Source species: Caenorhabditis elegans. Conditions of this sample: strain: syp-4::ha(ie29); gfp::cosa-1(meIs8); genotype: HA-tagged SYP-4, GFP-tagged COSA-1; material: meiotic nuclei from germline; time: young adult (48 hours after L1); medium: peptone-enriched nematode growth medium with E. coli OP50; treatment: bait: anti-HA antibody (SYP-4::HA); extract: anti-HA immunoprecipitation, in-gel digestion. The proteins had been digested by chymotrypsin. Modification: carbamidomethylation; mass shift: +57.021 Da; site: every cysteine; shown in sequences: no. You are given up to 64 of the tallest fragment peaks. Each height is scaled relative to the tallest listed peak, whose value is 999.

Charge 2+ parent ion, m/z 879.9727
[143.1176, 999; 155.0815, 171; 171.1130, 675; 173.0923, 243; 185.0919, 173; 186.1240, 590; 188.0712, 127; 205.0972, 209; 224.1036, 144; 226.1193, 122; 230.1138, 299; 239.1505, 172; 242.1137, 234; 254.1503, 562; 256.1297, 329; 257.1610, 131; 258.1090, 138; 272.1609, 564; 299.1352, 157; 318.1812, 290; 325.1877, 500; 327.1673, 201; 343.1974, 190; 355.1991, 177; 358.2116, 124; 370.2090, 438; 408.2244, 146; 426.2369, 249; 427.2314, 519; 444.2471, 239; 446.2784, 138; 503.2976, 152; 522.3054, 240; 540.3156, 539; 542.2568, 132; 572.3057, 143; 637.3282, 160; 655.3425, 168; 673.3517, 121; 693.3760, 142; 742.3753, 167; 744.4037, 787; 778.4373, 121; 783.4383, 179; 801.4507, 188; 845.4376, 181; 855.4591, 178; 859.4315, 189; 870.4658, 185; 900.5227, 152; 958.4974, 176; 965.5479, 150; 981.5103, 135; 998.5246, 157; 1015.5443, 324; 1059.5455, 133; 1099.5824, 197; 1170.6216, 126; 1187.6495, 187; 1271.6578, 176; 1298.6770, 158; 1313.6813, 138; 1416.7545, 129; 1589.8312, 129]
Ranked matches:
  AVTATQKTVDGPSGKLW: very strong
Bonds covered: 13 of 16 | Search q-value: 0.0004 | Specificity: one end was not made by the enzyme
Peak labels: 143.12 (a2) | 155.08 (int(GP)) | 171.11 (b2) | 173.09 (int(TA)) | 185.09 (int(PS)) | 186.12 (int(GK)) | 205.10 (y1) | 224.10 (int(GPS-H2O)) | 230.11 (int(TQ)) | 242.11 (int(GPS)) | 254.15 (b3-H2O) | 257.16 (int(QK)) | 272.16 (b3) | 299.14 (int(GPSG)) | 318.18 (y2) | 325.19 (b4-H2O) | 343.20 (b4) | 358.21 (int(TQK)) | 370.21 (int(PSGK)) | 426.24 (b5-H2O) | 444.25 (b5) | 446.28 (y3) | 503.30 (y4) | 572.31 (b6) | 744.40 (y7) | 783.44 (b8-H2O) | 801.45 (b8) | 859.43 (y8) | 900.52 (b9) | 958.50 (y9) | 998.52 (b10-NH3) | 1015.54 (b10) | 1059.55 (y10) | 1170.62 (y11-NH3) | 1187.65 (y11) | 1298.68 (y12-NH3) | 1313.68 (b14) | 1416.75 (y13)